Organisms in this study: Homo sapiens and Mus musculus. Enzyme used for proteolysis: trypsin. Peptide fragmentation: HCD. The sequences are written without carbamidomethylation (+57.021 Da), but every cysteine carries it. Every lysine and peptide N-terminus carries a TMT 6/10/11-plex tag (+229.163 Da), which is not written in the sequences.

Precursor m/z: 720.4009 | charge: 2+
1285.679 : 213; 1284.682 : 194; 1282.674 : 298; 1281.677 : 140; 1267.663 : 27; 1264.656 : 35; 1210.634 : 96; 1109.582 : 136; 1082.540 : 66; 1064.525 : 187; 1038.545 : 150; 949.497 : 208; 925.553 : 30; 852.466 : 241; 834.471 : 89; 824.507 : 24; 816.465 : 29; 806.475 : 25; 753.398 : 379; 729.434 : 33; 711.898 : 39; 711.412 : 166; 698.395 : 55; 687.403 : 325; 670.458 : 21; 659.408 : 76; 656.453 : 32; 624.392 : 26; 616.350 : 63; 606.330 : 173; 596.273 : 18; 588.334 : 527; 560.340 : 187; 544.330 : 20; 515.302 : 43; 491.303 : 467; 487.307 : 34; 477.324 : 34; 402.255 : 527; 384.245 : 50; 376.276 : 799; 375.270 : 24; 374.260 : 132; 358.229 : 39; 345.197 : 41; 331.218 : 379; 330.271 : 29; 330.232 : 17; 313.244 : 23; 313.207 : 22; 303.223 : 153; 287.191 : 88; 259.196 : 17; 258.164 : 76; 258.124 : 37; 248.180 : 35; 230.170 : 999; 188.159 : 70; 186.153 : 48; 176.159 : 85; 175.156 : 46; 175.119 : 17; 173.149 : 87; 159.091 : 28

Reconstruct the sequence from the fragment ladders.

A precursor at m/z 720.4009 with charge 2+ means a neutral mass of 1438.787 Da.

y ladder as read from the C-terminus, with water plus a proton (19.018) as the base:
y1 376.276: +357.258 = K(+229.16)
y2 491.303: +115.027 = D
y3 606.330: +115.027 = D
y4 753.398: +147.068 = F
y5 852.466: +99.068 = V
y6 1038.545: +186.079 = W
y7 1109.582: +71.037 = A
Delta mass, final y ion to intact peptide (MH+): 330.21 = T with the terminal +229.16

We read the b series from the N-terminus, starting from a proton (1.007):
b1 331.218: +330.211 = T with the terminal +229.16
b2 402.255: +71.037 = A
b3 588.334: +186.079 = W
b4 687.403: +99.069 = V
b5 834.471: +147.068 = F
b6 949.497: +115.026 = D
b7 1064.525: +115.028 = D
From the last b ion to the whole peptide (MH+ - H2O): 357.26 = K(+229.16)

The peptide that matches is TAWVFDDK, with a calculated mass of 1438.786 Da.

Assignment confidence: 99%
Marked peaks: 376.276 [y1], 491.303 [y2], 606.330 [y3], 753.398 [y4], 852.466 [y5], 1038.545 [y6], 1109.582 [y7], 331.218 [b1], 402.255 [b2], 588.334 [b3], 687.403 [b4], 834.471 [b5], 949.497 [b6], 1064.525 [b7], 384.245 [b2-H2O], 816.465 [b5-H2O], 303.223 [a1], 374.260 [a2], 560.340 [a3], 659.408 [a4], 806.475 [a5], 258.124 [int(AW)], 159.091 [immonium W], 230.170 [intact tag]